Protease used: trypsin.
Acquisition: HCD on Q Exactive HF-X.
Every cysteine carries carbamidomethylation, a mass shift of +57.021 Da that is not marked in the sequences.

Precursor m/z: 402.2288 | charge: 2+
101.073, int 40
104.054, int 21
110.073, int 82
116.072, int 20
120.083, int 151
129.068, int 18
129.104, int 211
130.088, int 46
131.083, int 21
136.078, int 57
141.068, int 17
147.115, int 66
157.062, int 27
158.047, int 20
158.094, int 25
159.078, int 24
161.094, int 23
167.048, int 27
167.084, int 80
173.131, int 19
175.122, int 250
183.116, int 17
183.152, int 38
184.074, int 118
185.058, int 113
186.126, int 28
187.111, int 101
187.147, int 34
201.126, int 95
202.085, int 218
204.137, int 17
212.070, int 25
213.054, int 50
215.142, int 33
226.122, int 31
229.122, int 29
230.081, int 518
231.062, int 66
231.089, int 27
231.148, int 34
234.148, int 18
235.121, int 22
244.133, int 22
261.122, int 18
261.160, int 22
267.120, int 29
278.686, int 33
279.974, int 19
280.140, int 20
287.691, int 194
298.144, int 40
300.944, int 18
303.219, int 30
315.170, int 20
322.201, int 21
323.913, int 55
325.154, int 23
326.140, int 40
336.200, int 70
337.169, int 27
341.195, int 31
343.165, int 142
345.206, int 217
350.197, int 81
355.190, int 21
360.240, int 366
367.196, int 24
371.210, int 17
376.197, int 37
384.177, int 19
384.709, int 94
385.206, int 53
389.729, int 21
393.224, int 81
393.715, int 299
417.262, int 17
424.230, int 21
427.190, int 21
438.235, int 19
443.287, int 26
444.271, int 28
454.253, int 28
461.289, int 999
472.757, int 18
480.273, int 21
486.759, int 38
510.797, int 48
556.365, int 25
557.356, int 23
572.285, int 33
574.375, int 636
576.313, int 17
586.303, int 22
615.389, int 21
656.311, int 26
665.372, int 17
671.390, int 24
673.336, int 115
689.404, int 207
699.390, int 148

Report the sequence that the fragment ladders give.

The uncharged mass of the precursor at m/z 402.2288 (2+) is 802.443 Da.

The y ladder begins at 19.018 (water plus a proton) and is read from the C-terminus:
y1 175.122: +156.104 = R
y2 303.219: +128.097 = K
y3 360.240: +57.021 = G
y4 461.289: +101.049 = T
y5 574.375: +113.086 = L/I
y6 689.404: +115.029 = D
MH+ minus the last y ion: 114.05 = N

b fragments, read from the N-terminus, starting with one proton (1.007):
b2 230.081: +229.074 = a gap that may be D + N (this step gives no order)
b3 343.165: +113.084 = L/I

NDLTGKR matches; calculated mass 802.430 Da. Caveat: nothing in these steps tells L from I.

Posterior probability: 0.99
Peak annotations: 461.289 = y(4) | 574.375 = y(5) | 230.081 = b(2) | 360.240 = y(3) | 393.715 = precursor-17^2+ | 175.122 = y(1) | 202.085 = a(2) | 345.206 = y(6)^2+ | 689.404 = y(6) | 287.691 = y(5)^2+ | 343.165 = b(3) | 201.126 = int(DL-28) | 393.224 = precursor-18^2+ | 336.200 = y(6)-18^2+ | 213.054 = b(2)-17 | 326.140 = b(3)-17 | 187.147 = int(LT-28) | 231.148 = y(4)^2+ | 278.686 = y(5)-18^2+ | 215.142 = int(LT) | 303.219 = y(2) | 229.122 = int(DL) | 186.126 = int(GK) | 556.365 = y(5)-18 | 212.070 = b(2)-18 | 158.094 = y(1)-17 | 671.390 = y(6)-18 | 159.078 = int(TG) | 325.154 = b(3)-18 | 427.190 = b(4)-17 | 131.083 = int(TG-28) | 315.170 = b(6)^2+ | 141.068 = int(TG-18)